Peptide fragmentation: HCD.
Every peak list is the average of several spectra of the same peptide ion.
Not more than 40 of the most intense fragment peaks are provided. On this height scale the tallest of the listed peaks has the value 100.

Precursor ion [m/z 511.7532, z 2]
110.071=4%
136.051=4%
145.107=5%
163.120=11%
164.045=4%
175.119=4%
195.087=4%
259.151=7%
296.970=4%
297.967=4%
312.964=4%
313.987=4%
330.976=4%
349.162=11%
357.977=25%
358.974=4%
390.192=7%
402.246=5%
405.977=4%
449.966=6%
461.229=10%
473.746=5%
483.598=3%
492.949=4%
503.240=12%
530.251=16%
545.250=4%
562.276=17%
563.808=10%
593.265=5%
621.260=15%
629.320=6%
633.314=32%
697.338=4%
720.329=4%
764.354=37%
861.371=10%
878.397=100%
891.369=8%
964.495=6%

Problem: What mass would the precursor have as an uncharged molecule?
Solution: 1021.492 Da, the result of (m/z minus 1.00728) times 2.

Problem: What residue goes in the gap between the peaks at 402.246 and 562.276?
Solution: A difference of 160.030 is observed; it matches cysteine (C) with carbamidomethylation, residue mass 160.031.

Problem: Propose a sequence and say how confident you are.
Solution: [+144.1021]-NMAC[+57.0215]VQR - very high, 99%

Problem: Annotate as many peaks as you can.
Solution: {"145.107": "whole tag", "175.119": "y(1)", "259.151": "b(1)", "390.192": "b(2)", "402.246": "y(3)", "461.229": "b(3)", "503.240": "parent-NH3++", "545.250": "y(4)-NH3", "562.276": "y(4)", "593.265": "a(4)", "621.260": "b(4)", "633.314": "y(5)", "720.329": "b(5)", "764.354": "y(6)"}

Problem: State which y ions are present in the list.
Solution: y1, y3, y4, y5 and y6.

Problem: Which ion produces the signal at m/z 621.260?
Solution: The peak at m/z 621.260 is b(4): the first 4 residues (NMAC), charge 1+.

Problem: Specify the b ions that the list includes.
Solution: b1, b2, b3, b4 and b5.